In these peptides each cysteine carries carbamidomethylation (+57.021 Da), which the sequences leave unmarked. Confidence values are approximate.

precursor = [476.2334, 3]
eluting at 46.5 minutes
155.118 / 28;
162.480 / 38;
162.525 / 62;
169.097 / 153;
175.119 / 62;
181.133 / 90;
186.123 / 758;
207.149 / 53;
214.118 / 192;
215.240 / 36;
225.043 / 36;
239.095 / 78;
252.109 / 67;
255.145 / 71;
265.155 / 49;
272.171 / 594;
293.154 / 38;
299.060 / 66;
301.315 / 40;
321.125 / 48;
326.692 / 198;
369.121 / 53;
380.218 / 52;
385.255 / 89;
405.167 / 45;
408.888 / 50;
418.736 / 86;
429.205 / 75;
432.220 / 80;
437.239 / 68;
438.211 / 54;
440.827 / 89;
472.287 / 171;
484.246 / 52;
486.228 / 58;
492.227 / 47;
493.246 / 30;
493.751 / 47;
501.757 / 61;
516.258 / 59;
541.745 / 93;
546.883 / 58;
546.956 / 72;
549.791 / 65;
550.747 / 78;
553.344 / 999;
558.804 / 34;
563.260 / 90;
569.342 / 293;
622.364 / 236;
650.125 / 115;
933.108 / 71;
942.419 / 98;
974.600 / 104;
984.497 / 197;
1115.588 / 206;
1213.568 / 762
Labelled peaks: 169.10 -> int(PA); 175.12 -> y(1)+; 186.12 -> a(2)+; 214.12 -> b(2)+; 252.11 -> int(NH); 255.15 -> y(2)-NH3+; 272.17 -> y(2)+; 380.22 -> y(7)-H3PO4++; 385.26 -> y(3)+; 429.21 -> y(7)++; 437.24 -> y(8)-H3PO4++; 486.23 -> y(8)++; 501.76 -> y(9)-H3PO4++; 541.75 -> y(9)-H2O++; 550.75 -> y(9)++; 553.34 -> y(5)+; 622.36 -> y(6)-H3PO4+; 1115.59 -> y(10)-H3PO4+; 1213.57 -> y(10)+
Interpretation: NVLENHS[+79.9663]PALPR 0.50; alternatively NVLENHS[+79.9663]PAIPR 0.50
The I/L forms fit the peaks equally well.
Observed mass: 1425.678 Da

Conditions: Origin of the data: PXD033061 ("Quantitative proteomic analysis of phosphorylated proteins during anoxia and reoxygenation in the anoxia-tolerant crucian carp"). Taxonomy: Carassius carassius. Experimental condition: material: brain; extract: phosphopeptides (TiO2 enrichment). For digestion, trypsin was used. Acquisition was done on Q Exactive.